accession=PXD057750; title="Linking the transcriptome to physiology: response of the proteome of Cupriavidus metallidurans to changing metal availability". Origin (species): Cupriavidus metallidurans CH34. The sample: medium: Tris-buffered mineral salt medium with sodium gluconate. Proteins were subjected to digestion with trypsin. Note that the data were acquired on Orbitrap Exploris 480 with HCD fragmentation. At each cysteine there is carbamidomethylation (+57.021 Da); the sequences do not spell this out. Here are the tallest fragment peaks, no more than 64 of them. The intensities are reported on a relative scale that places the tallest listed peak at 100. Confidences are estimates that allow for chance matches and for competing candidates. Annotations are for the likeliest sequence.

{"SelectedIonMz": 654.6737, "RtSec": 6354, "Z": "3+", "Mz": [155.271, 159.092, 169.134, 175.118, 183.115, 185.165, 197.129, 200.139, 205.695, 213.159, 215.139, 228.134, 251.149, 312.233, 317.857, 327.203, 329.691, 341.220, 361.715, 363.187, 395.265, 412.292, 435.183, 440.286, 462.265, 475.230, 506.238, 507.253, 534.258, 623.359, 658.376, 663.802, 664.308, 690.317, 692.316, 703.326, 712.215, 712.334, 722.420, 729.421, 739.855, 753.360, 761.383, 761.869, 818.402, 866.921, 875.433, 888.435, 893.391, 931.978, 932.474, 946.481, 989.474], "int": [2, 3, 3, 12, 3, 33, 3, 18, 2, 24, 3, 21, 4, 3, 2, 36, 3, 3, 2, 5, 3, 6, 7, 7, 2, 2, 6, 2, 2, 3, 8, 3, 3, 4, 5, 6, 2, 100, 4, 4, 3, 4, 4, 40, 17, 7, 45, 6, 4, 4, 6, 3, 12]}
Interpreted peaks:
y1 +R 175.118
y6 692.316
y8 +PV 888.435
y9 +T 989.474
y12 2+ +SLD[+21.9819] 663.802
y13 2+ +P 712.334
y14 2+ +V 761.869
y15 2+ +I 818.402
y16 2+ +N 875.433
y17 2+ +L 931.978
b2 +VL 213.159
b3 +N 327.203
b4 +I 440.286
y13-H2O 2+ 703.326
y14-NH3 2+ 753.360
y16-NH3 2+ 866.921
a2 185.165
a4 412.292
internal VP-CO 169.134
internal VP 197.129
internal LN-CO 200.139
internal LN 228.134
internal LNI 341.220
internal PSLD[+21.9819] 435.183
y12 2+ 13C 664.308
y17 2+ 13C 932.474
Plausible peptides:
  VLNIVPSLDTPVCQASAR + a sodium ion in place of a proton (+21.982 Da) (site open) (high)
Protein: Thiol peroxidase (tpx, Q1LIT6)
Taxon: Cupriavidus metallidurans
Neutral mass: 1960.999 Da